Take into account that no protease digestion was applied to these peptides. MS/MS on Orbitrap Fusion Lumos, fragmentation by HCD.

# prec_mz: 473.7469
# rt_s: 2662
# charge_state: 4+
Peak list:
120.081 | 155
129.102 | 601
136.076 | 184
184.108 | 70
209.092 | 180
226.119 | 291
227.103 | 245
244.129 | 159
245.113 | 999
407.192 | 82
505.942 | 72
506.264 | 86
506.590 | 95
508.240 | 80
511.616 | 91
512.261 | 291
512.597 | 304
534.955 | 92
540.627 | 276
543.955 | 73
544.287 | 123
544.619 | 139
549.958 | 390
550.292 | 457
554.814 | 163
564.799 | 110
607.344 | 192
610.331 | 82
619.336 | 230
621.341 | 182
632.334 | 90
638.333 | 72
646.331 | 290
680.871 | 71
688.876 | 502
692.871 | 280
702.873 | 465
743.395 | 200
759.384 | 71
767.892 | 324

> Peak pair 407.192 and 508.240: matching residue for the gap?
They sit 101.048 apart, and that matches threonine (T) (residue mass 101.048).

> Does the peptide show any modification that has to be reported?
None to report.

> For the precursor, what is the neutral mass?
Taking the proton mass 1.00728 off the m/z and then multiplying by 4 gives 1890.958 Da.

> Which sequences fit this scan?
{"DKYTFELSRRTHLPE": "98%"}

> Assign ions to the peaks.
120.081 imm F
136.076 imm Y
226.119 b2-H2O
227.103 b2-NH3
244.129 b2
245.113 y2
407.192 b3
508.240 b4
512.261 b12^3
512.597 b12^3 isotope
549.958 b13^3
550.292 y13^3
554.814 y9^2
610.331 y10-H2O^2
619.336 y10^2
692.871 y11^2
743.395 y12^2
759.384 b12-NH3^2
767.892 b12^2

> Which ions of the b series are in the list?
b2, b3, b4, b12 and b13.